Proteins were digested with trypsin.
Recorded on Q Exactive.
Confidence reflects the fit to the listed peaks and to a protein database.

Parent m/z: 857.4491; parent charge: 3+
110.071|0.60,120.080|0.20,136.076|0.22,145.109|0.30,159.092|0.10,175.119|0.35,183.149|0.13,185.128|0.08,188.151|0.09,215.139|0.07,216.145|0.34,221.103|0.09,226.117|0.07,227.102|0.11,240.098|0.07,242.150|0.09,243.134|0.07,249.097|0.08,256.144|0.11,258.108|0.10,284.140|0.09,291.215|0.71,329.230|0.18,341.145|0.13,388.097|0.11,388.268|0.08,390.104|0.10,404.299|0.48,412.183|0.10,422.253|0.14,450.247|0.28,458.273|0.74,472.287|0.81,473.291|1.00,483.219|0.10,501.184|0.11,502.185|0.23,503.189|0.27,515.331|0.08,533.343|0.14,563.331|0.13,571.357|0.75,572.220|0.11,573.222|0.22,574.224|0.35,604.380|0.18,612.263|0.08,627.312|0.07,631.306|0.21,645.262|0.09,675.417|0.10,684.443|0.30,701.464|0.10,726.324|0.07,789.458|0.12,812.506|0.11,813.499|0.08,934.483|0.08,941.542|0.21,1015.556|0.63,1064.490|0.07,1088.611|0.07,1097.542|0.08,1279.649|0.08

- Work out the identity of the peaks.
  m/z 291.215: y1+ +K(+144.10)
m/z 404.299: y2+ +I
m/z 533.343: y3+ +E
m/z 604.380: y4+ +A
m/z 675.417: y5+ +A
m/z 789.458: y6+ +N
m/z 1015.556: y8+ +PE
m/z 216.145: b1+ +(+144.10)-A
m/z 329.230: b2+ +I
m/z 458.273: b3+ +E
m/z 571.357: b4+ +L
m/z 684.443: b5+ +L
m/z 812.506: b6+ +Q
m/z 941.542: b7+ +E
m/z 1088.611: b8+ +F
m/z 515.331: y3-H2O+
m/z 188.151: a1+
m/z 215.139: int IE-CO
m/z 227.102: int PE
m/z 240.098: int QE-H2O
m/z 242.150: int LQ
m/z 243.134: int IE
m/z 258.108: int QE
m/z 341.145: int PEN
m/z 412.183: int PENA
m/z 483.219: int PENAA
m/z 612.263: int PENAAE
m/z 110.071: imm H
m/z 120.080: imm F
m/z 145.109: intact tag

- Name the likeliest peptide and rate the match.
  (+144.10)-AIELLQEFSDQHPENAAEIK(+144.10)
ID confidence: high, 99%

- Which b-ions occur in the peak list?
  b1, b2, b3, b4, b5, b6, b7 and b8.

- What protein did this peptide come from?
  Signal recognition particle subunit SRP72 (Srp72, F8VQC1), residues 357 to 376.